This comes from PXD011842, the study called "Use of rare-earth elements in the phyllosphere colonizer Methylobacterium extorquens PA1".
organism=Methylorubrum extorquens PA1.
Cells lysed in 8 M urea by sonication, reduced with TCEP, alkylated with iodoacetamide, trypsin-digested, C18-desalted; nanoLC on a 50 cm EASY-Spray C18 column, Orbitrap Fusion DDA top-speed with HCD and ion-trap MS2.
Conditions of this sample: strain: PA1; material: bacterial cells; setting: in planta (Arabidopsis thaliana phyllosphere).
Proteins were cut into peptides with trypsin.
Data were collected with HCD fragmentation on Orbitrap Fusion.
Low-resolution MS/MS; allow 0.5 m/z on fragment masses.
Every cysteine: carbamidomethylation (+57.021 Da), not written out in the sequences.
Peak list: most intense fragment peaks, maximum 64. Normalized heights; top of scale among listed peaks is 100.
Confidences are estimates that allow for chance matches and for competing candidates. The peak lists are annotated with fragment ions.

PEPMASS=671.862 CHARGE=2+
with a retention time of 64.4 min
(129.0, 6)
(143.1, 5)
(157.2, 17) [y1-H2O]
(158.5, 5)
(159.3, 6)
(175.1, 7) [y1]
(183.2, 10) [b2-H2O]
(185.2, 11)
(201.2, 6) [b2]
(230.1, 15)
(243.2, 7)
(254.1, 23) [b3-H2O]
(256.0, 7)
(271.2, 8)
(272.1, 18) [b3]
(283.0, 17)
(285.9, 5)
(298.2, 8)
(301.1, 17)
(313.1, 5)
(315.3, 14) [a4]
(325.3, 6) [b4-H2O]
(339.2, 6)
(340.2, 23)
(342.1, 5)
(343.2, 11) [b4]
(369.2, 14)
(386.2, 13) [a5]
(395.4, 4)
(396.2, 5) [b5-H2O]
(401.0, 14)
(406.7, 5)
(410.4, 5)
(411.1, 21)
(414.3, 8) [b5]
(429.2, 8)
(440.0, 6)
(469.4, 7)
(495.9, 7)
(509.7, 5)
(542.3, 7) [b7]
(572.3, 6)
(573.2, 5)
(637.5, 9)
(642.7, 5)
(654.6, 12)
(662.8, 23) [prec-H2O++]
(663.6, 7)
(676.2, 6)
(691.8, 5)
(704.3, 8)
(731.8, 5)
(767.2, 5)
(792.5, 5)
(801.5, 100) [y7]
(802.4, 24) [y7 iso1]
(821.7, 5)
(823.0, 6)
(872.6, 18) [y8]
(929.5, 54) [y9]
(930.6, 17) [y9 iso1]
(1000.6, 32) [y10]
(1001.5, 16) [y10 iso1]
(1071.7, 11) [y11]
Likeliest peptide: LSAAAGAPLDMIGR
Match probability: 0.99
Modifications: none
Calculated mass: 1341.7075 Da
Explained intensity: 57%
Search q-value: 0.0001
Precursor neutral mass: 1341.709 Da
Order not fixed by the main ion series: L1-S2, P8-G13